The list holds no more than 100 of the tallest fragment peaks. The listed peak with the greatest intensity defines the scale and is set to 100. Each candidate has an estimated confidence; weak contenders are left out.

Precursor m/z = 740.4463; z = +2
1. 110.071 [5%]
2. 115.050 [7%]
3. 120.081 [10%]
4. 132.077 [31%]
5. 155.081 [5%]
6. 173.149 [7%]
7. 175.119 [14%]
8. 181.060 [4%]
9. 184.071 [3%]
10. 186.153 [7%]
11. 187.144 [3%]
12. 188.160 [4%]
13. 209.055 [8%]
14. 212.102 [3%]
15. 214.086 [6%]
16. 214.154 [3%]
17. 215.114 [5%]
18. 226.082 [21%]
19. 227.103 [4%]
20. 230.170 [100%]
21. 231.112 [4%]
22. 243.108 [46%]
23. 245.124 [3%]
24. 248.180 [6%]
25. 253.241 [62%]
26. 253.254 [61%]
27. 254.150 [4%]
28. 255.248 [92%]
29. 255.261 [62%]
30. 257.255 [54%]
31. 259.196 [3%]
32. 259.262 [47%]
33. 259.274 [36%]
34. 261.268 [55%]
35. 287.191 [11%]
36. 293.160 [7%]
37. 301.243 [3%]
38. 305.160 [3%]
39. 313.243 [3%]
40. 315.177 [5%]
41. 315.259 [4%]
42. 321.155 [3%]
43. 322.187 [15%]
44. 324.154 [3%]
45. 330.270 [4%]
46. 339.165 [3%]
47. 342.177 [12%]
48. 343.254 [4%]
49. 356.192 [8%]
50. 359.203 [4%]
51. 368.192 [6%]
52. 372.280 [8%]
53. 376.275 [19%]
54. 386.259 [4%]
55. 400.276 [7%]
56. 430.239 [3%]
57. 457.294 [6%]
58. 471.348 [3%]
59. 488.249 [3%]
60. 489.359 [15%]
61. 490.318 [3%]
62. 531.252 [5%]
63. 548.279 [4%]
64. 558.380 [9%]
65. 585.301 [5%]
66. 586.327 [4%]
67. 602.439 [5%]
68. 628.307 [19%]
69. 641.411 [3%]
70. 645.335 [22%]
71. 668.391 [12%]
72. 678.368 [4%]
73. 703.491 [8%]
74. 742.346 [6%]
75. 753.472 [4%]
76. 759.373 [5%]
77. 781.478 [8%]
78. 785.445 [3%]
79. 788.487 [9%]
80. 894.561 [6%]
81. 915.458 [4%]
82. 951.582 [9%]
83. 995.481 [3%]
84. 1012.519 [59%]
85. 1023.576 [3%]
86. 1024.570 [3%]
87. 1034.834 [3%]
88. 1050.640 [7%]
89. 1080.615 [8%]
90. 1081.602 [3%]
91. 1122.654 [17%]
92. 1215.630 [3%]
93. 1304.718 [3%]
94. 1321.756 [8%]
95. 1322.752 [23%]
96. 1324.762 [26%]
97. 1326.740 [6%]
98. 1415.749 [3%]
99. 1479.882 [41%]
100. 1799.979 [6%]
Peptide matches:
1) [TMT6plex]-GLGPNLIGVAPSR (90%)
Modified residues: a TMT 6/10/11-plex tag on the N-terminus
Formula: C63[13C]4H115N18[15N]O18
Mass error: +0.6 ppm
Matched intensity: 20%
Bonds covered: 10 of 12
Protein: Solute carrier family 25, member 33/36 (MGAL_10B064174, A0A8B6DKE6)
Position in protein: 14-26
Protein's organism: Mytilus galloprovincialis
Residues whose order the peaks leave open: P4-N5, P11-S12
Explained peaks:
175.12 → y1
359.20 → y3
430.24 → y4
586.33 → y6
1080.62 → y11
287.19 → b1
400.28 → b2
457.29 → b3
668.39 → b5
781.48 → b6
894.56 → b7
951.58 → b8
1050.64 → b9
245.12 → y2-NH3
342.18 → y3-NH3
259.20 → a1
372.28 → a2
1479.88 → prec
230.17 → intact tag

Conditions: Source species: Mytilus galloprovincialis. Conditions of this sample: material: oocytes; multiplexed conditions: seawater control, DMSO 1.5 M, ethylene glycol 1.5 M, each cryoprotectant with flash freezing or monitored slow freezing; fraction: 7. Proteolysis: trypsin. Run on LTQ Orbitrap Elite.